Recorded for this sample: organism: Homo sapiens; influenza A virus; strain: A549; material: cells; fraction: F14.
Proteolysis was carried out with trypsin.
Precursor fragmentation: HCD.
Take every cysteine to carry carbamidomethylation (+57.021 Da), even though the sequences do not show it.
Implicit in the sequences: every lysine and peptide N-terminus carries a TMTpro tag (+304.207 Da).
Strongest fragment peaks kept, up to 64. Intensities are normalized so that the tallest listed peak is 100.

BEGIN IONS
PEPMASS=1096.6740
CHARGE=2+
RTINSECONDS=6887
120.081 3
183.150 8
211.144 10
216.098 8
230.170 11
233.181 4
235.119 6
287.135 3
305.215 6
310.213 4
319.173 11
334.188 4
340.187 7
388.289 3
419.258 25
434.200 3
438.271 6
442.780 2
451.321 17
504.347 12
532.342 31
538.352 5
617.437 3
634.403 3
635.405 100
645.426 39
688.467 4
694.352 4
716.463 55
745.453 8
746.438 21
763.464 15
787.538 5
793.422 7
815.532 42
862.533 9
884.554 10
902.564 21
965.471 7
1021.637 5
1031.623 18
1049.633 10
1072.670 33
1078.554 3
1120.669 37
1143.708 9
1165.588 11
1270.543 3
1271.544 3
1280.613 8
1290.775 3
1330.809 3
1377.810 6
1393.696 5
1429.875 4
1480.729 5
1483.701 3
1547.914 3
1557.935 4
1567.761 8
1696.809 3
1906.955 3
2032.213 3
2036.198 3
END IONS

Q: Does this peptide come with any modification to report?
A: None to report.

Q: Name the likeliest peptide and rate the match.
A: NILAVSFAPLVQPSK (prob. 0.99)

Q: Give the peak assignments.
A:
y3 635.405
b4 716.463
b5 815.532
b3 645.426
b8 1120.669
y7 1072.670
b2 532.342
b1 419.258
y4-NH3 746.438
b6 902.564
b7-H2O 1031.623
y1 451.321
y4 763.464
a2 504.347
b7 1049.633
internal PL 211.144
b6-H2O 884.554
y8 1143.708
y5 862.533
internal PL-CO 183.150
y4-H2O 745.453
intact tag 305.215
internal PLVQ 438.271
y10 1377.810
a5 787.538
a7 1021.637
y2 538.352
b11 1429.875
internal PLV 310.213
a4 688.467
b12 1557.935
b10 1330.809
a3 617.437
F immonium 120.081
y12 1547.914
y9 1290.775

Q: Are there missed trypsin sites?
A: Missed sites: 0.

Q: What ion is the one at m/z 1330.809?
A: The annotation at m/z 1330.809 is b10, which stands for the first 10 residues (NILAVSFAPL), charge 1+.

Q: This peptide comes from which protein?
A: Protein-L-isoaspartate O-methyltransferase domain-containing protein 1 (PCMTD1, Q96MG8, Homo sapiens), residues 210 to 224.

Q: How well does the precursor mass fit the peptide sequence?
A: Expected m/z 1096.6686; deviation +5.0 ppm.